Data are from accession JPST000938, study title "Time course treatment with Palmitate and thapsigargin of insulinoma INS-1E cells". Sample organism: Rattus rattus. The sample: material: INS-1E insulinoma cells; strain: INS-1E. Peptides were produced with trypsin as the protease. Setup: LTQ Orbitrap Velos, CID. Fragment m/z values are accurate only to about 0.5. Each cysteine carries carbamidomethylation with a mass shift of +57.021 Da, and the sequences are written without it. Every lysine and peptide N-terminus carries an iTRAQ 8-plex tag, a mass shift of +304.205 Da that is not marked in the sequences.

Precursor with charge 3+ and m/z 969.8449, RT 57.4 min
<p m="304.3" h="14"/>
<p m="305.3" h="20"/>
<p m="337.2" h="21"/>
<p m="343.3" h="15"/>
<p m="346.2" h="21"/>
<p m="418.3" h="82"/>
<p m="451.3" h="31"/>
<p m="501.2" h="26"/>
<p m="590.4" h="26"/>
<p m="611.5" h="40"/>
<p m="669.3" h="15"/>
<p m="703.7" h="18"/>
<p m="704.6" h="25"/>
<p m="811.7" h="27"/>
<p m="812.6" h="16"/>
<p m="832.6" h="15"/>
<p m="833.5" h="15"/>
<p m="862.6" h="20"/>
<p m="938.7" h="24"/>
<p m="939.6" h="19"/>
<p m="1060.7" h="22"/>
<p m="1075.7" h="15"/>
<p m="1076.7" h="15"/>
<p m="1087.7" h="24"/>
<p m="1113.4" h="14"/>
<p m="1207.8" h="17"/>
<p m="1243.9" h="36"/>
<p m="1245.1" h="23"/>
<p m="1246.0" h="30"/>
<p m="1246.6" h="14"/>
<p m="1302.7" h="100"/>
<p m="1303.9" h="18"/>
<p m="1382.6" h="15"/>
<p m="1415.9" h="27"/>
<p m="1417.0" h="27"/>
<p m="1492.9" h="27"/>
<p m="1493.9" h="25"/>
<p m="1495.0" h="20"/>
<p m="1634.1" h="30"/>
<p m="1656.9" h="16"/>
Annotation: 451.3 = y1 +K | 611.5 = y2 +C | 811.7 = y4 +SL | 1087.7 = y6 +LY | 1243.9 = y7 +R | 1415.9 = y9 +GD | 1246.0 = y19++ | 418.3 = b1 +I | 590.4 = b3 +TA | 703.7 = b4 +L | 832.6 = b5 +E | 1060.7 = b7 +DI | 1492.9 = b11 | 812.6 = y4 13C | 1417.0 = y9 13C | 1493.9 = b11 13C
Ranking: {"ITALEDISTEDGDRLYSLCK": "99%"}
PTMs: only the fixed ones
Formula: C111[13C]14H207N31[15N]2O43S
Theoretical neutral mass: 2906.5157 Da
Error: -1.0 ppm
Protein match: Centromere/kinetochore protein zw10 homolog (Zw10, Q4V8C2)
Residues: 666-685
Observed mass: 2906.513 Da